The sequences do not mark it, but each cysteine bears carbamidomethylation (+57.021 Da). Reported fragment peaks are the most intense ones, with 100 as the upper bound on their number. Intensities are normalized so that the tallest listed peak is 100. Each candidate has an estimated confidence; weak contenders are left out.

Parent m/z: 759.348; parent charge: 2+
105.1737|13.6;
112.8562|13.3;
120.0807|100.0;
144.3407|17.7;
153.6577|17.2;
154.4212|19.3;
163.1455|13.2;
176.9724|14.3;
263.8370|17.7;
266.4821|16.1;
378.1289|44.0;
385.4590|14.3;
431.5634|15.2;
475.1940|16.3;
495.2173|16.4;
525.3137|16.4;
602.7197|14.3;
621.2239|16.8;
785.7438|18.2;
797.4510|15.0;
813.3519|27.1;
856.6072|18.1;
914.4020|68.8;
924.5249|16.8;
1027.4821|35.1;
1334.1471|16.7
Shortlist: {"DDFLITTGFDSMR": "highly likely"}
Modified residues: none
Calculated monoisotopic mass: 1516.6868 Da
Precursor neutral mass: 1516.681 Da
Residues whose order the peaks leave open: D1-F3, T7-R13
Explained peaks: 120.0807 -> imm(F), 378.1289 -> b_3, 813.3519 -> y_7, 914.4020 -> y_8, 1027.4821 -> y_9

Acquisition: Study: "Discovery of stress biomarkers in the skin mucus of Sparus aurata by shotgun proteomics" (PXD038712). The sample was obtained from Sparus aurata. Conditions of this sample: material: skin mucus; treatment: hypoxia. Protease: trypsin. Spectra were acquired on Q Exactive.